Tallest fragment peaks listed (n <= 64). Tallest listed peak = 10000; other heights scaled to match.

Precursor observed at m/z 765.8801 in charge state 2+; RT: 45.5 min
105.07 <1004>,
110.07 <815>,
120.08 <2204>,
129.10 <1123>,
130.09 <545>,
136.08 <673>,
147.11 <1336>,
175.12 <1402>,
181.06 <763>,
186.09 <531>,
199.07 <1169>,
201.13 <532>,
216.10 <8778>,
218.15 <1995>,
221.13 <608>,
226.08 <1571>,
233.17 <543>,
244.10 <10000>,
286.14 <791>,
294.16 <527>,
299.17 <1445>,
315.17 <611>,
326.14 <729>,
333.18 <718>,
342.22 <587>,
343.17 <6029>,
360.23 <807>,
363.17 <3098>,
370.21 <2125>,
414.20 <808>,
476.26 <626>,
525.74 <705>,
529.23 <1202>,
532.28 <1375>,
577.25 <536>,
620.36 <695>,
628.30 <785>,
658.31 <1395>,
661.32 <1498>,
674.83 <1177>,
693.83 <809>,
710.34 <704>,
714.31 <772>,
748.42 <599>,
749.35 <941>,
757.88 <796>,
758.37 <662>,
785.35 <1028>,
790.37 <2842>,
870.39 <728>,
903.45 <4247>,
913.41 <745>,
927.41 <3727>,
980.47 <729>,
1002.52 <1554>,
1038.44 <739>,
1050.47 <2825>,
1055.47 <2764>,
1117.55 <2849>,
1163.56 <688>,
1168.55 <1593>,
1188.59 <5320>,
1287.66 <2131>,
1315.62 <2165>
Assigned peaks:
y1	147.11
y3	360.23
y5	532.28
y6	661.32
y7	790.37
y8	903.45
y9	1002.52
y10	1117.55
y11	1188.59
y12	1287.66
b2	244.10
b3	343.17
b4	414.20
b5	529.23
b6	628.30
y1-H2O	129.10
y1-NH3	130.09
y3-H2O	342.22
b2-H2O	226.08
b3-NH3	326.14
a2	216.10
a3	315.17
internal-VAD	286.14
Top candidate: NEVADVIEEGDNVK
Confidence: firm
Molecular formula: C63H103N17O27 | Mass error: +16.1 ppm | Explained intensity: 54% | Bonds covered: 10 of 13 | Organism: Leuconostoc gelidum | Order taken from the database: N1-E2, G10-D11, N12-V13

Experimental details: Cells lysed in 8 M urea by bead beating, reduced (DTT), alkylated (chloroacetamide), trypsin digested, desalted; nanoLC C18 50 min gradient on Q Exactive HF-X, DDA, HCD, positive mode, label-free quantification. Conditions of this sample: material: bacterial cells; medium: meat simulation medium; time: exponential growth phase. Enzymatic digestion was performed using trypsin. Spectra were recorded on Q Exactive HF-X using HCD fragmentation.